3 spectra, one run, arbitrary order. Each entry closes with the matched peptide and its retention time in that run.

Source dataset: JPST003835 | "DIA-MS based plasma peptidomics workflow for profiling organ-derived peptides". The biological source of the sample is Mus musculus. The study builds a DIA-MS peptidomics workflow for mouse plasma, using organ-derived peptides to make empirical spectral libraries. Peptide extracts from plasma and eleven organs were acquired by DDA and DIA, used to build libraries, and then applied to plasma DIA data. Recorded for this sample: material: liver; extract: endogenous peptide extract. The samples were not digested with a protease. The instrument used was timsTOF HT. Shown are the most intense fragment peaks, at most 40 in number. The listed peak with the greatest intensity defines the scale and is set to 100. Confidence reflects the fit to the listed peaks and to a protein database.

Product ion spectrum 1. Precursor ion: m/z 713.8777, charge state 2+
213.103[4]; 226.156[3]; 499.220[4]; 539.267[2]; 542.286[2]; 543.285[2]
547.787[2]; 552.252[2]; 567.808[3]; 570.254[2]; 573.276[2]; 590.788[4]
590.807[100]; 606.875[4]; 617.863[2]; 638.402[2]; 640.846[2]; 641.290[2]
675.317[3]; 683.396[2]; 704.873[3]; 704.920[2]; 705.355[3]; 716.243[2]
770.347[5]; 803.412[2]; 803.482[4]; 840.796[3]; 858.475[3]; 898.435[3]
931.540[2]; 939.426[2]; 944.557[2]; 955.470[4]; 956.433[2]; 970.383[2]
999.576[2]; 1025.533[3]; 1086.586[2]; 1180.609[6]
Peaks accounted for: y5 at 499.220, y6 at 570.254, y7 at 641.290, y8 at 770.347, y9 at 898.435, y10 at 955.470, y11++ at 542.286, y12 at 1180.609, y12++ at 590.807, b10 at 999.576, b11 at 1086.586, y6-H2O at 552.252, prec-H2O++ at 704.873, prec-NH3++ at 705.355, PK internal at 226.156
Suggested sequence: FVPKGKEAAASQGH 0.99
Elution time: 5.7 minutes

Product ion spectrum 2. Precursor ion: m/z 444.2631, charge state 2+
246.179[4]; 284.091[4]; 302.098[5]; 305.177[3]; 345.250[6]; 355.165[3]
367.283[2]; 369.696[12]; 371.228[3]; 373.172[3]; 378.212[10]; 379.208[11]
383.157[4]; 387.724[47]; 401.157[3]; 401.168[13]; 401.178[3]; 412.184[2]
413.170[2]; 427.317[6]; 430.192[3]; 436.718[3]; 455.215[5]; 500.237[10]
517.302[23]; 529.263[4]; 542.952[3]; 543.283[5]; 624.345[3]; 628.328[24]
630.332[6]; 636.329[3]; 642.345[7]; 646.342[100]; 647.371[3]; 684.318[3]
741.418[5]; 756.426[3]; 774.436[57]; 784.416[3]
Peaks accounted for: y2 at 246.179, y3 at 345.250, y5 at 517.302, y6 at 646.342, y7 at 774.436, y7++ at 387.724, b3 at 371.228, b5 at 543.283, b6 at 642.345, b7 at 741.418, y6-H2O at 628.328, y7-H2O at 756.426, y7-NH3++ at 379.208, b6-H2O at 624.345, EGD internal at 302.098, EGDV internal at 401.168, KEGD internal at 430.192
Suggested sequence: IKEGDVVK 0.99
Elution time: 6.7 minutes

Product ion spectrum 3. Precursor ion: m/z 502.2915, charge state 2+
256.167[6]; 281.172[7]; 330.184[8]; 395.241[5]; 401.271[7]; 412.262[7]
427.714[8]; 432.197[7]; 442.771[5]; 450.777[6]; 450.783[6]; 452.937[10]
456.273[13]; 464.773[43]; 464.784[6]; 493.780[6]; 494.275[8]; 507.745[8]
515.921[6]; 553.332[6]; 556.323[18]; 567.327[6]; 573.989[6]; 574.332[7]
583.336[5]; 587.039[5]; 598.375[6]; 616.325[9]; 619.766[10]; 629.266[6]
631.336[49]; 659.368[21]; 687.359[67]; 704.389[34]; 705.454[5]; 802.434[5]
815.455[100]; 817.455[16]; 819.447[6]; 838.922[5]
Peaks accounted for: y8 at 819.447, b3 at 256.167, b4 at 412.262, b6 at 556.323, b7 at 687.359, b8 at 815.455, b9++ at 464.773, y8-NH3 at 802.434, b4-NH3 at 395.241, a7 at 659.368, prec-NH3++ at 493.780
Suggested sequence: ALARSGMKIG 0.99
Elution time: 11.7 minutes